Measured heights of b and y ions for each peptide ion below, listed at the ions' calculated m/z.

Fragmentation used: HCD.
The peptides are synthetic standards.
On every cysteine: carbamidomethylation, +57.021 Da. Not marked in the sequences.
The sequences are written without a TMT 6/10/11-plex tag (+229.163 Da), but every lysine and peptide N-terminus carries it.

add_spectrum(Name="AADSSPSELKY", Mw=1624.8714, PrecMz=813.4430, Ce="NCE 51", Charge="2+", data=[(301.21, 78, "b1"), (372.24, 32, "b2"), (487.27, 100, "b3"), (539.34, 9, "y2"), (574.30, 21, "b4"), (652.42, 3, "y3"), (661.34, 11, "b5"), (758.39, 1, "b6"), (845.42, 3, "b7"), (974.46, 2, "b8")])

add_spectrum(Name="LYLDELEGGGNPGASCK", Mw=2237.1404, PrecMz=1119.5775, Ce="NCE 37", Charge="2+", data=[(343.25, 6, "b1"), (376.28, 40, "y1"), (506.32, 53, "b2"), (536.31, 20, "y2"), (619.40, 26, "b3"), (623.34, 30, "y3"), (694.38, 16, "y4"), (734.43, 75, "b4"), (751.40, 6, "y5"), (848.45, 100, "y6"), (863.47, 43, "b5"), (962.49, 10, "y7"), (976.56, 19, "b6"), (1019.51, 7, "y8"), (1076.54, 7, "y9"), (1105.60, 22, "b7"), (1133.56, 28, "y10"), (1162.62, 6, "b8"), (1219.64, 5, "b9"), (1262.60, 12, "y11"), (1276.66, 6, "b10"), (1375.68, 5, "y12"), (1390.71, 18, "b11"), (1487.76, 3, "b12"), (1504.73, 8, "y13"), (1619.75, 6, "y14"), (1732.84, 3, "y15")])

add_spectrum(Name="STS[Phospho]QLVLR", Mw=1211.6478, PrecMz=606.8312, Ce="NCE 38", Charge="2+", data=[(175.12, 100, "y1"), (288.20, 21, "y2"), (317.20, 16, "b1"), (387.27, 14, "y3"), (418.25, 6, "b2"), (500.36, 6, "y4"), (628.41, 12, "y5")])

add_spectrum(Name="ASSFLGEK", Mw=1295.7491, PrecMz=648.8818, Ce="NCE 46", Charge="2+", data=[(301.21, 68, "b1"), (376.28, 52, "y1"), (388.24, 55, "b2"), (475.27, 100, "b3"), (505.32, 17, "y2"), (562.34, 72, "y3"), (622.34, 92, "b4"), (675.42, 35, "y4"), (735.42, 32, "b5"), (792.45, 25, "b6"), (822.49, 15, "y5"), (909.52, 10, "y6"), (921.49, 13, "b7"), (996.56, 12, "y7")])

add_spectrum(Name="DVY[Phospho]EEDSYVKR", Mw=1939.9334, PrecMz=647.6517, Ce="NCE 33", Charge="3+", data=[(175.12, 11, "y1"), (266.69, 2, "y2^2+"), (316.23, 3, "y3^2+"), (345.20, 7, "b1"), (397.76, 4, "y4^2+"), (441.27, 100, "y5^2+"), (444.27, 5, "b2"), (498.79, 19, "y6^2+"), (563.31, 8, "y7^2+"), (687.30, 3, "b3"), (749.34, 3, "y9^2+"), (798.88, 9, "y10^2+"), (816.34, 6, "b4"), (883.92, 13, "b10^2+"), (945.38, 7, "b5"), (1060.41, 27, "b6"), (1147.44, 3, "b7")])

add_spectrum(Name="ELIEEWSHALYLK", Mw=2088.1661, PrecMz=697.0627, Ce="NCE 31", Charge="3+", data=[(359.21, 4, "b1"), (376.28, 38, "y1"), (472.30, 4, "b2"), (487.31, 24, "y6^2+"), (489.36, 48, "y2"), (530.82, 7, "y7^2+"), (585.38, 7, "b3"), (623.86, 5, "y8^2+"), (627.32, 62, "b8^2+"), (652.42, 81, "y3"), (662.84, 100, "b9^2+"), (688.38, 4, "y9^2+"), (714.42, 13, "b4"), (719.38, 47, "b10^2+"), (765.51, 76, "y4"), (800.91, 16, "b11^2+"), (836.54, 49, "y5"), (843.47, 28, "b5"), (857.46, 4, "b12^2+"), (865.99, 1, "y12^2+"), (973.60, 6, "y6"), (1029.55, 13, "b6"), (1060.64, 3, "y7"), (1116.58, 33, "b7")])

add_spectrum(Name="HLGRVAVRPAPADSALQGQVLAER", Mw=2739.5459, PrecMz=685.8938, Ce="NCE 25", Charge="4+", data=[(488.28, 33, "y4"), (523.98, 67, "b13^3+"), (576.67, 33, "b15^3+"), (614.36, 67, "b16^3+"), (657.05, 100, "b17^3+"), (718.74, 33, "b19^3+"), (751.76, 33, "b20^3+"), (772.43, 67, "y7"), (864.50, 33, "b15^2+"), (900.49, 33, "y8"), (921.04, 33, "b16^2+")])

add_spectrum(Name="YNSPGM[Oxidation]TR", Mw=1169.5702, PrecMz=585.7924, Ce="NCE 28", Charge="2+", data=[(175.12, 81, "y1"), (276.17, 18, "y2"), (393.23, 46, "b1"), (507.28, 37, "b2"), (577.28, 100, "y5"), (594.31, 71, "b3"), (664.31, 13, "y6"), (748.38, 47, "b5"), (778.35, 28, "y7"), (895.42, 28, "b6"), (996.47, 16, "b7")])

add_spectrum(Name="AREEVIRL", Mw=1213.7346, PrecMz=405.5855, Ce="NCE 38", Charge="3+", data=[(132.10, 12, "y1"), (229.16, 27, "b2^2+"), (288.20, 51, "y2"), (293.68, 13, "b3^2+"), (301.21, 25, "b1"), (358.20, 100, "b4^2+"), (401.29, 43, "y3"), (407.73, 49, "b5^2+"), (457.77, 2, "y7^2+"), (464.28, 30, "b6^2+"), (500.36, 37, "y4"), (542.33, 4, "b7^2+"), (629.40, 19, "y5"), (715.39, 9, "b4"), (758.44, 10, "y6"), (814.46, 8, "b5")])

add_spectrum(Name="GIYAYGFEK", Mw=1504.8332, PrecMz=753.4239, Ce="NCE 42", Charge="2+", data=[(287.19, 100, "b1"), (376.28, 48, "y1"), (400.28, 80, "b2"), (505.32, 19, "y2"), (563.34, 67, "b3"), (634.38, 49, "b4"), (652.39, 10, "y3"), (709.41, 24, "y4"), (797.44, 13, "b5"), (854.46, 14, "b6"), (872.47, 15, "y5"), (943.51, 10, "y6"), (1001.53, 4, "b7"), (1106.57, 6, "y7"), (1130.57, 2, "b8"), (1219.66, 1, "y8")])

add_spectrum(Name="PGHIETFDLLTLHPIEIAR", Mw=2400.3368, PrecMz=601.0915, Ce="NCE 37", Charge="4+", data=[(175.12, 10, "y1"), (246.16, 3, "y2"), (261.16, 27, "b3^2+"), (317.70, 12, "b4^2+"), (349.71, 9, "y6^2+"), (359.24, 8, "y3"), (382.22, 20, "b5^2+"), (384.24, 22, "b2"), (418.24, 9, "y7^2+"), (432.74, 11, "b6^2+"), (488.28, 12, "y4"), (506.28, 2, "b7^2+"), (521.30, 72, "b3"), (525.31, 4, "y9^2+"), (563.79, 85, "b8^2+"), (581.85, 3, "y10^2+"), (601.37, 29, "y5"), (620.33, 21, "b9^2+"), (634.39, 8, "b4"), (638.39, 4, "y11^2+"), (673.37, 2, "y17^3+"), (676.87, 4, "b10^2+"), (695.91, 4, "y12^2+"), (698.42, 100, "y6"), (719.40, 6, "b17^3+"), (727.40, 4, "b11^2+"), (763.43, 6, "b5"), (769.44, 3, "y13^2+"), (819.96, 3, "y14^2+"), (835.48, 22, "y7"), (864.48, 2, "b6"), (884.49, 2, "y15^2+"), (948.56, 8, "y8"), (1049.61, 11, "y9"), (1126.57, 3, "b8"), (1162.69, 3, "y10"), (1239.66, 1, "b9")])

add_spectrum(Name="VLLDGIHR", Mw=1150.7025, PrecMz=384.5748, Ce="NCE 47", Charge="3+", data=[(156.59, 8, "y2^2+"), (175.12, 46, "y1"), (312.18, 21, "y2"), (329.24, 100, "b1"), (425.26, 2, "y3"), (442.32, 37, "b2"), (482.28, 12, "y4"), (555.41, 3, "b3"), (597.31, 3, "y5"), (670.43, 3, "b4")])

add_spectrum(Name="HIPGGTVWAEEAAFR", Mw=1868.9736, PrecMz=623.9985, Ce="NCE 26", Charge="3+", data=[(175.12, 10, "y1"), (289.19, 3, "b3^2+"), (317.70, 6, "b4^2+"), (322.19, 11, "y2"), (346.21, 13, "b5^2+"), (367.23, 18, "b1"), (393.22, 21, "y3"), (396.73, 86, "b6^2+"), (446.27, 58, "b7^2+"), (464.26, 34, "y4"), (480.31, 85, "b2"), (490.24, 31, "y8^2+"), (539.31, 45, "b8^2+"), (574.82, 45, "b9^2+"), (593.30, 42, "y5"), (634.39, 3, "b4"), (639.35, 14, "b10^2+"), (691.41, 7, "b5"), (695.84, 13, "y13^2+"), (703.87, 10, "b11^2+"), (722.35, 79, "y6"), (739.39, 4, "b12^2+"), (792.46, 32, "b6"), (793.38, 100, "y7"), (891.52, 56, "b7"), (979.46, 85, "y8"), (1077.60, 3, "b8"), (1078.53, 7, "y9"), (1293.62, 1, "y12")])